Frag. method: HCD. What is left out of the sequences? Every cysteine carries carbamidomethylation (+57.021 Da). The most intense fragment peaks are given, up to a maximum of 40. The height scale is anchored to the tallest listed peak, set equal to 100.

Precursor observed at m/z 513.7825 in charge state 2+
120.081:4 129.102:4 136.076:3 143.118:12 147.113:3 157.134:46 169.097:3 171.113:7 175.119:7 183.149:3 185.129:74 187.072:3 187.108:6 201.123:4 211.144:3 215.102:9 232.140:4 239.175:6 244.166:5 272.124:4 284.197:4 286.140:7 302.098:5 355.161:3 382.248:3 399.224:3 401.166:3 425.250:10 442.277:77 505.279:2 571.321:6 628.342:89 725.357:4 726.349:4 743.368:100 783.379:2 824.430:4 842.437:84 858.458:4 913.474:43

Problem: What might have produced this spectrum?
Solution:
- IAVDGEPLGR 99%

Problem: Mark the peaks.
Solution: y7 743.368, y6 628.342, y8 842.437, y4 442.277, b2 185.129, a2 157.134, y9 913.474, internal AV-CO 143.118, y4-NH3 425.250, internal VD 215.102, internal AVD 286.140, y1 175.119, internal AV 171.113, internal VD-CO 187.108, y5 571.321, internal DGE 302.098, y2 232.140, b3 284.197, y7-H2O 725.357, y8-H2O 824.430, internal VDG 272.124, internal VDGE 401.166, internal PL-CO 183.149, internal GE 187.072, b4 399.224, internal PL 211.144

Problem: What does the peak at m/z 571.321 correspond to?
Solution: The peak at m/z 571.321 belongs to y5, i.e. the last 5 residues (EPLGR), charge 1+.

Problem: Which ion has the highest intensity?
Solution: Identity of m/z 743.368: y7 - the last 7 residues (DGEPLGR), charge 1+.

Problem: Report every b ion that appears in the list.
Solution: b2, b3 and b4.

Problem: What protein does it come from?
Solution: Peptidyl-prolyl cis-trans isomerase A (PPIA, P62937), residues 10 to 19.